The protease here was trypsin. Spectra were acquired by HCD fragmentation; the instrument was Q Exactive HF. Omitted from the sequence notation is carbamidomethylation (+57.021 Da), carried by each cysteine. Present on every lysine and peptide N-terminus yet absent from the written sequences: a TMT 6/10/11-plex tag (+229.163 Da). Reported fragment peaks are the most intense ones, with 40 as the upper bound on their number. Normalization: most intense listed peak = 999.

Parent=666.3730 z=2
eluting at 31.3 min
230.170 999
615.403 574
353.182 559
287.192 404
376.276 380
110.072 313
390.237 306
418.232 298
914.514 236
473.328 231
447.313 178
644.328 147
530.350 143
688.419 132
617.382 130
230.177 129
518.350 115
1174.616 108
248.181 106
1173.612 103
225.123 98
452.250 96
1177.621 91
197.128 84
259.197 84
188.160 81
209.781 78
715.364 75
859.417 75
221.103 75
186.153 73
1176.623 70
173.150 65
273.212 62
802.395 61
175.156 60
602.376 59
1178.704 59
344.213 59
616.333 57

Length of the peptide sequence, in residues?
It has 9 residues.

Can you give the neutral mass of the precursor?
1330.731 Da [(m/z − 1.00728) × 2].

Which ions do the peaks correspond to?
y1 376.276
y2 473.328
y3 530.350
y4 617.382
y5 688.419
y7 914.514
b1 287.192
b2 418.232
b4 644.328
b5 715.364
b6 802.395
b7 859.417
a1 259.197
a2 390.237
a4 616.333
tag ion 230.170

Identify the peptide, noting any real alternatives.
GMPEASGPK
ID confidence: near certain, 99%

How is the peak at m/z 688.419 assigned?
Peak at m/z 688.419, assigned y5: the last 5 residues (ASGPK), charge 1+.

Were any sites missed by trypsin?
No, none.

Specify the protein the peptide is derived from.
Uncharacterized protein KIAA1671 (KIAA1671, Q9BY89), residues 804 to 812.